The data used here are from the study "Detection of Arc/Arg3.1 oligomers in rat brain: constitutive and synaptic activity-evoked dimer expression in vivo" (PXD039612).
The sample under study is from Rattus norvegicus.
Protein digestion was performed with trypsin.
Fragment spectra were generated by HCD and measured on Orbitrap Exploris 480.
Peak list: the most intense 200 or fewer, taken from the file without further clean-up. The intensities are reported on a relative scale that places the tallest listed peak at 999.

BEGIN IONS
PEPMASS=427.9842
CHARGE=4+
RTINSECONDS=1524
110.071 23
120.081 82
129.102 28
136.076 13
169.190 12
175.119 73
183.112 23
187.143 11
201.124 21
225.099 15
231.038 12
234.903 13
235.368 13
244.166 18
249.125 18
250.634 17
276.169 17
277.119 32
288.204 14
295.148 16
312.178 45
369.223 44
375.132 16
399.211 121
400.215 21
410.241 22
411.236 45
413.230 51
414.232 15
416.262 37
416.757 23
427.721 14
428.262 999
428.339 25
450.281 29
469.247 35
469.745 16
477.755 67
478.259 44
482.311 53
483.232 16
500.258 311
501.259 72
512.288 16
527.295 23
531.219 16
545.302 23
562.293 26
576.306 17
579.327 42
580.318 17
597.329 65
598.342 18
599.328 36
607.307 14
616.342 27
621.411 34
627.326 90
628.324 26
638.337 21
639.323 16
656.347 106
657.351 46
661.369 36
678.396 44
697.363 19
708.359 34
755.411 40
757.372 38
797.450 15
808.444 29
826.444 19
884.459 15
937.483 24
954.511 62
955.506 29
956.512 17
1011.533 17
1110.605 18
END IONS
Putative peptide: KAIHEVFEVGVTSHR (confidence 99%)
PTMs: none; Formula: C76H121N23O22; Calculated monoisotopic mass: 1707.9057 Da; Intensity explained: 48%; Source protein: Ras-related GTP-binding protein (Rragc, A0ABK0LH83); Location: 395-409; Protein's organism: Rattus norvegicus; Precursor neutral mass: 1707.908 Da
Peak annotations:
175.119,y1
312.178,y2
399.211,y3
500.258,y4
250.634,y4++
599.328,y5
656.347,y6
755.411,y7
884.459,y8
450.281,b4
579.327,b5
678.396,b6
413.230,b7++
954.511,b8
477.755,b8++
527.295,b9++
1110.605,b10
295.148,y2-NH3
483.232,y4-NH3
638.337,y6-H2O
639.323,y6-NH3
183.112,b2-NH3
562.293,b5-NH3
661.369,b6-NH3
808.444,b7-NH3
937.483,b8-NH3
469.247,b8-NH3++
201.124,internal VT
225.099,internal SH
249.125,internal FE-CO
277.119,internal FE
110.071,imm H
120.081,imm F
400.215,y3 M+1
469.745,b8-NH3++ M+1
478.259,b8++ M+1
501.259,y4 M+1
657.351,y6 M+1
955.506,b8 M+1
956.512,b8 M+2